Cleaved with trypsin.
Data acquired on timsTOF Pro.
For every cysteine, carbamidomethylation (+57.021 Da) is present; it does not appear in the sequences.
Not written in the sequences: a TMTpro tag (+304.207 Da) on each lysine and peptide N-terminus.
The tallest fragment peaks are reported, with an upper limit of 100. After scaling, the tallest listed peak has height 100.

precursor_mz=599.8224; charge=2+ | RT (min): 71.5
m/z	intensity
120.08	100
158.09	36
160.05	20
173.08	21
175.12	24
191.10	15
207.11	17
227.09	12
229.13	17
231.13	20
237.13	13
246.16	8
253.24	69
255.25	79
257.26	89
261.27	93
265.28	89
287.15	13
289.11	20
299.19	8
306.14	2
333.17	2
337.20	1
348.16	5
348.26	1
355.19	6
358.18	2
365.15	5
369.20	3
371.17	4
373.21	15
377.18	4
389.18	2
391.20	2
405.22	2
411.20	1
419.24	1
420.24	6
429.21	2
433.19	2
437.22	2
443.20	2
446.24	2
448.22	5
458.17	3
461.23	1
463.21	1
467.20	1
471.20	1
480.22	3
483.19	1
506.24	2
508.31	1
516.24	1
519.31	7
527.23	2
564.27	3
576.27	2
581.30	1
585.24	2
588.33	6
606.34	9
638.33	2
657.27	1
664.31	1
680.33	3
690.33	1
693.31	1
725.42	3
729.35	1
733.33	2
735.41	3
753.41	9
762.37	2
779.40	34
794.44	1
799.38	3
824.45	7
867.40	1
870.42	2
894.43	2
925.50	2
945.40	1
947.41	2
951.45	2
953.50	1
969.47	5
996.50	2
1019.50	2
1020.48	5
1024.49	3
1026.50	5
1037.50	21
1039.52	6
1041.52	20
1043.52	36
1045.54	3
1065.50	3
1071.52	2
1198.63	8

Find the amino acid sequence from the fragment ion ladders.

Charge 2+ and m/z 599.8224 put the neutral mass of the precursor at 1197.630 Da.

y ladder from the C-terminus, baseline water + proton = 19.018:
y1 175.12: +156.10 = R
y2 246.16: +71.04 = A
y4 446.24: +200.08 = possibly A + E
y6 680.33: +234.09 = possibly A + Y, or F + S
y7 779.40: +99.07 = V
Difference between MH+ and the last y ion: 419.24 = D with the terminal +304.21

b series | from N-terminus | start H+ (1.007):
b1 420.24: +419.23 = D with the terminal +304.21
b2 519.31: +99.07 = V
b3 606.34: +87.03 = S
b4 753.41: +147.07 = F
b5 824.45: +71.04 = A
b6 953.50: +129.05 = E
Whole peptide (MH+, less water) minus the last b ion: 227.13 = possibly A + R, or L/I + N, or Q + V

The peptide DVSFAEAR is the match, with a theoretical mass of 1197.631 Da.

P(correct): 0.99
Peak labels: y1 = 175.12; y2 = 246.16; y4 = 446.24; y6 = 680.33; y7 = 779.40; b1 = 420.24; b2 = 519.31; b3 = 606.34; b4 = 753.41; b5 = 824.45; b6 = 953.50; y1-NH3 = 158.09; y2-NH3 = 229.13; y3-NH3 = 358.18; y4-NH3 = 429.21; y5-NH3 = 576.27; y7-NH3 = 762.37; b3-H2O = 588.33; b4-H2O = 735.41; a4 = 725.42; a6 = 925.50; precursor = 1198.63; int. FAE = 348.16; imm. F = 120.08